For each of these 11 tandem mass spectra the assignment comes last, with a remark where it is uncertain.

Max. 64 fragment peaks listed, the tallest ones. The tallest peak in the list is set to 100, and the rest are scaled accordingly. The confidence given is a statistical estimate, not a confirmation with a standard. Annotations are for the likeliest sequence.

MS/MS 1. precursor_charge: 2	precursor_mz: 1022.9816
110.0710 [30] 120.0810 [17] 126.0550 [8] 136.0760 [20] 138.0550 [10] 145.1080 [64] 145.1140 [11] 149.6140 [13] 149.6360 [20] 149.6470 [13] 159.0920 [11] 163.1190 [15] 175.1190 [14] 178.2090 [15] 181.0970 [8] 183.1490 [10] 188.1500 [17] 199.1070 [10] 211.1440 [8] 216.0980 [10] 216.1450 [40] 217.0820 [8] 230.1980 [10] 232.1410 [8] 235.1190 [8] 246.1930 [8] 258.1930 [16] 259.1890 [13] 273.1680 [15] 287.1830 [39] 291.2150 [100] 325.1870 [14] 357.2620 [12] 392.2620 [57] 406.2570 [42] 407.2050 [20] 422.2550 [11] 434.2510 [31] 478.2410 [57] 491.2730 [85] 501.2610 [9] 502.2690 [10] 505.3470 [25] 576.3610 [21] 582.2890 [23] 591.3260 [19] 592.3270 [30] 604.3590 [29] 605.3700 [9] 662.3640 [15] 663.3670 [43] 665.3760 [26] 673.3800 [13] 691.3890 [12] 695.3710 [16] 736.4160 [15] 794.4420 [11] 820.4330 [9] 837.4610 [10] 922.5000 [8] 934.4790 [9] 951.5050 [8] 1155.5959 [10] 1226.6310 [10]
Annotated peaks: none made
Match: unknown

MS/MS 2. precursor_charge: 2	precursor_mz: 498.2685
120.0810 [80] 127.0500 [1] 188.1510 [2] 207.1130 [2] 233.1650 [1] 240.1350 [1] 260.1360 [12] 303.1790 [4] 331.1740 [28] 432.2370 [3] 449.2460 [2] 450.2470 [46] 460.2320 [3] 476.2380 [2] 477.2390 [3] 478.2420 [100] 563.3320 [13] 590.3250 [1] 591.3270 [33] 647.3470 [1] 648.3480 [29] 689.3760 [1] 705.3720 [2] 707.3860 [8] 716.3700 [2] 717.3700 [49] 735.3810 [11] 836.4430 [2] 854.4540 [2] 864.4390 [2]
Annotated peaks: none made
Match: no confident match

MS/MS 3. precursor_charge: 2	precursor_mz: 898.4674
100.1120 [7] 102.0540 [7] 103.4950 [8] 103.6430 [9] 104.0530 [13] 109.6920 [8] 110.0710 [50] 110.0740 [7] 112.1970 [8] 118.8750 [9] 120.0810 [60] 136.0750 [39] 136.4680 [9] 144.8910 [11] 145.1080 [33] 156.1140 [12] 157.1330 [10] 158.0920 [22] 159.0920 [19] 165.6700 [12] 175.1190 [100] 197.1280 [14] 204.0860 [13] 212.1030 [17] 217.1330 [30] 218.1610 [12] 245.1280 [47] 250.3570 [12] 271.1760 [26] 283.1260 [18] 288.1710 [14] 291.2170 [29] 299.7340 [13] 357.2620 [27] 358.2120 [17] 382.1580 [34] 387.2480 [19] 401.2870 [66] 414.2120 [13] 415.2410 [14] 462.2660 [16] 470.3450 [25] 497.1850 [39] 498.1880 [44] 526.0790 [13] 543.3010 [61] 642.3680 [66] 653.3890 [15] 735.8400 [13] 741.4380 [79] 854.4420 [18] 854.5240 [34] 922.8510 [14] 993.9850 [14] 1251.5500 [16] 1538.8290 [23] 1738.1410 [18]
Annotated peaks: none made
Match: unidentified

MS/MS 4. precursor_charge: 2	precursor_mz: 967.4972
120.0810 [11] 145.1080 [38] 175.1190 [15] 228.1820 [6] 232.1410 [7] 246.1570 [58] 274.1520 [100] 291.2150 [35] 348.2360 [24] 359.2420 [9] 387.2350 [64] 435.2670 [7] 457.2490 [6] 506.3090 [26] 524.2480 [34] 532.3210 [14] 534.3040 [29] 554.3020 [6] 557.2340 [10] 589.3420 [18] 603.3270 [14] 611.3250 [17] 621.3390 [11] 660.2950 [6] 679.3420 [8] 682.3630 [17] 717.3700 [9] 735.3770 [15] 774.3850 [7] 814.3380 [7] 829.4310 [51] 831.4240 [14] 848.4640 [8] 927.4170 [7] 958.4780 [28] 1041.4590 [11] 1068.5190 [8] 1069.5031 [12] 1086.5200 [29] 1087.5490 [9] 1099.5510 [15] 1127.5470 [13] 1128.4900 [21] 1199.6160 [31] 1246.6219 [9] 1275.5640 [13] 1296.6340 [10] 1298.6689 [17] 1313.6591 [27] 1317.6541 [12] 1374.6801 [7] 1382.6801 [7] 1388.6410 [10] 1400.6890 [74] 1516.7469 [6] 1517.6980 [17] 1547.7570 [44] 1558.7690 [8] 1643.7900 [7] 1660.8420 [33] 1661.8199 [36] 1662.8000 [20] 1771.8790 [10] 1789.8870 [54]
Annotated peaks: none made
Match: no peptide assigned

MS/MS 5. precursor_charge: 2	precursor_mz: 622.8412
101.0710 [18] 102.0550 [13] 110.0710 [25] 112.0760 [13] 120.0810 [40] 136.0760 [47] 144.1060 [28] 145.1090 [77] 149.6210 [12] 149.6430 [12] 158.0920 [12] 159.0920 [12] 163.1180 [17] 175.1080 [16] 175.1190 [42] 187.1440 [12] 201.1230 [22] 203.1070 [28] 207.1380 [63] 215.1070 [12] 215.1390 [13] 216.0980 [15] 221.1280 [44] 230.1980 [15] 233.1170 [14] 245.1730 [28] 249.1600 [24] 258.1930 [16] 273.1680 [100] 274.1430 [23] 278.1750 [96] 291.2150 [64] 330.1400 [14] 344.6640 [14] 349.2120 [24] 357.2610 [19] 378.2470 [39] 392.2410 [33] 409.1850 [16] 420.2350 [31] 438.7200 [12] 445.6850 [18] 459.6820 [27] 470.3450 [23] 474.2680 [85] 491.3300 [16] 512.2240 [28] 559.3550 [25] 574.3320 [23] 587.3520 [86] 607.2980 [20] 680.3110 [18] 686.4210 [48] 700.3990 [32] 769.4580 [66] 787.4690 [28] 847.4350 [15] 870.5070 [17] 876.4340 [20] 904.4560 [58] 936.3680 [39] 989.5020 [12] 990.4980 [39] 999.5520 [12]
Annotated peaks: none made
Match: no peptide assigned

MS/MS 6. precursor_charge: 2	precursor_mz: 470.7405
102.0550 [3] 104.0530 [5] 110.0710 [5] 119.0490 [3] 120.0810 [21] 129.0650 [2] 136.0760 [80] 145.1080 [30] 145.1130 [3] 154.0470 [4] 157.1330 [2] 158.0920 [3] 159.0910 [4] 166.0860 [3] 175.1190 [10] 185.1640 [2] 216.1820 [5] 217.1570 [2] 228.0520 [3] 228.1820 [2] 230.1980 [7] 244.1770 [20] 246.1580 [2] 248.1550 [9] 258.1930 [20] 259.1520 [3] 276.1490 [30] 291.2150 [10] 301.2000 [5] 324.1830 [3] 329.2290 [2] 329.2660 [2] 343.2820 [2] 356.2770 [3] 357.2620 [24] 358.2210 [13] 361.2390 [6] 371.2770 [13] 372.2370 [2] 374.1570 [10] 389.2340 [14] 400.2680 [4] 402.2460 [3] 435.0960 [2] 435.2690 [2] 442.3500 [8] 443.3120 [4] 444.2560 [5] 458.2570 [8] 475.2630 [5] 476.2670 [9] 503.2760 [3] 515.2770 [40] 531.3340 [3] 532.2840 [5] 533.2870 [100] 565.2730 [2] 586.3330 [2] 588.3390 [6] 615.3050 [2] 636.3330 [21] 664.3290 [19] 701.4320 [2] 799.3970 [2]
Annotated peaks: none made
Match: not identified

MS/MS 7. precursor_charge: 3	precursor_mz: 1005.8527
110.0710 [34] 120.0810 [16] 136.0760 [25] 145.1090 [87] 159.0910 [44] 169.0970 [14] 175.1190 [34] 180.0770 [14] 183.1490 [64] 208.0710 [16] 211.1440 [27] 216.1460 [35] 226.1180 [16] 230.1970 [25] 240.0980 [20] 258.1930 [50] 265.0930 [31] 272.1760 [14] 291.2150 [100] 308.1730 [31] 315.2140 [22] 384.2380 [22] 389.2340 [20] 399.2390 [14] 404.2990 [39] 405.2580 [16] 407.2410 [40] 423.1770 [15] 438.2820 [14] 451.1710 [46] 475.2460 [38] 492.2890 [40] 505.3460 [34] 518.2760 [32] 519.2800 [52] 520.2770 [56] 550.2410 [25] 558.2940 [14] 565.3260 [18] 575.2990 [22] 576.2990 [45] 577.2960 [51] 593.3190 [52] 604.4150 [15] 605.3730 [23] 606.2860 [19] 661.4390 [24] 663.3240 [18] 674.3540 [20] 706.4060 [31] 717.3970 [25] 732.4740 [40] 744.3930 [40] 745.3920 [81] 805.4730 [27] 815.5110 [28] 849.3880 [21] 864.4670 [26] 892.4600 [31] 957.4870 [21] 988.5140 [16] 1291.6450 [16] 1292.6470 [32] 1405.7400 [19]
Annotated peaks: none made
Match: unidentified

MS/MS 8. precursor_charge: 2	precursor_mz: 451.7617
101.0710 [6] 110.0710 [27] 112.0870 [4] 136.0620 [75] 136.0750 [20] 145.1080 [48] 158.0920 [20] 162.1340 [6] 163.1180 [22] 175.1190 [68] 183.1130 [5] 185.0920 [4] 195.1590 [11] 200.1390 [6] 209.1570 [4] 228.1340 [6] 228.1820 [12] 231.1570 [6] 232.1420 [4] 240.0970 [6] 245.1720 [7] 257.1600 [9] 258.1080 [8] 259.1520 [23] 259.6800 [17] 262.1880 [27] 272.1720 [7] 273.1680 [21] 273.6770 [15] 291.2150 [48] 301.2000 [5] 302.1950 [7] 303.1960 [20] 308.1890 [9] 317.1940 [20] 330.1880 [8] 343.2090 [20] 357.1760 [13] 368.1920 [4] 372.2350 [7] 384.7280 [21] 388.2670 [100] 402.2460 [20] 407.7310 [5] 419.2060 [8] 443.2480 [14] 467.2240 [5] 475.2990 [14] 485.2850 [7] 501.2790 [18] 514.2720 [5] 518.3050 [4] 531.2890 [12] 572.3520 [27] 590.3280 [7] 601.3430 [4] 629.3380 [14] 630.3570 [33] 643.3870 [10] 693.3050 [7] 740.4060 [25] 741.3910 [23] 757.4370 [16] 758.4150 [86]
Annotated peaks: none made
Match: not identified

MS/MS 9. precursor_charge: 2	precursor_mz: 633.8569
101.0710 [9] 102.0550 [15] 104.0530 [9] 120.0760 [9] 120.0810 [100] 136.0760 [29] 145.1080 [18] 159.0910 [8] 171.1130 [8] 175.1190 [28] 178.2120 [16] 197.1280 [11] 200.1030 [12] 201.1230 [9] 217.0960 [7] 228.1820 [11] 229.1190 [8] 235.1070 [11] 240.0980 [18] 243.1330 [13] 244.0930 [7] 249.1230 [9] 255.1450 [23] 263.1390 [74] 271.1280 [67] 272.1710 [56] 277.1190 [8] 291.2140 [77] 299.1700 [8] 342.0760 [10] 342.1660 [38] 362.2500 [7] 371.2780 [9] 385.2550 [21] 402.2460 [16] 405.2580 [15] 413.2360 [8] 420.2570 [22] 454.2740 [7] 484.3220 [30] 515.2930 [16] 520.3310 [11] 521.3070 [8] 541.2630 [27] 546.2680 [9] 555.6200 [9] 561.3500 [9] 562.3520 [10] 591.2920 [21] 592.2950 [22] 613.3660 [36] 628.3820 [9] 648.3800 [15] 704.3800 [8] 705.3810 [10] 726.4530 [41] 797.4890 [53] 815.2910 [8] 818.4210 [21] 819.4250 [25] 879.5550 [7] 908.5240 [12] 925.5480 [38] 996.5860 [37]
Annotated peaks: none made
Match: unidentified

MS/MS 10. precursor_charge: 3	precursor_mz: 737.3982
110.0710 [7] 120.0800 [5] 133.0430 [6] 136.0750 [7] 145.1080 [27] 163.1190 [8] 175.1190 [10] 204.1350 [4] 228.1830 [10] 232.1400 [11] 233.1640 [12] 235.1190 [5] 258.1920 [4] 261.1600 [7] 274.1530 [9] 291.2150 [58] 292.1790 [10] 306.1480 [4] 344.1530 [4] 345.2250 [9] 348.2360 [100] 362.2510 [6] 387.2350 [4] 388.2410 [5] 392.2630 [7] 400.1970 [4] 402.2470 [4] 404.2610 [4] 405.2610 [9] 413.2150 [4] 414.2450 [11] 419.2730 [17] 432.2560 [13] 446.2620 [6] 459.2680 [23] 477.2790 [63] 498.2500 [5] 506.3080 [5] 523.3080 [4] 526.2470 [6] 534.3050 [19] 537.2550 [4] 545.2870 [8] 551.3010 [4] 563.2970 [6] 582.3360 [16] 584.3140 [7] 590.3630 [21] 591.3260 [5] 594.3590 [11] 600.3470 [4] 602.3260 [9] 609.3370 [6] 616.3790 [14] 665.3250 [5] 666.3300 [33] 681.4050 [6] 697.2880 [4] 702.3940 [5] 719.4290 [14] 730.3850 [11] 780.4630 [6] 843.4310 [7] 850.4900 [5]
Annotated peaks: none made
Match: no peptide assigned

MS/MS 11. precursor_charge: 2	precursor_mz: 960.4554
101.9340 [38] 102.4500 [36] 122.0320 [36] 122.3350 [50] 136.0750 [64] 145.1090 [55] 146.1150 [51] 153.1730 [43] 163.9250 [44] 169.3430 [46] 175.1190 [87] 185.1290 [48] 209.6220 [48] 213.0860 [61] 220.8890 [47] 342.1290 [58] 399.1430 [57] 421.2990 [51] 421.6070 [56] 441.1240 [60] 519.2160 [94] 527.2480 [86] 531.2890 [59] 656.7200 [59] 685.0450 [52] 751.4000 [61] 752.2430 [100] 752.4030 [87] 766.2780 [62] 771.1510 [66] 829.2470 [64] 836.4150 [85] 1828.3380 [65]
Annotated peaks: none made
Match: unidentified

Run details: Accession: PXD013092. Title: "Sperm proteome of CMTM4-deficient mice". This sample is of Mus musculus origin. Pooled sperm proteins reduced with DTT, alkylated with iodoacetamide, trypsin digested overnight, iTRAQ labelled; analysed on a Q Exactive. Experimental condition: material: sperm; itraq mix: Cmtm4 knockout and wild type. Proteins were digested with trypsin. Source instrument: Q Exactive.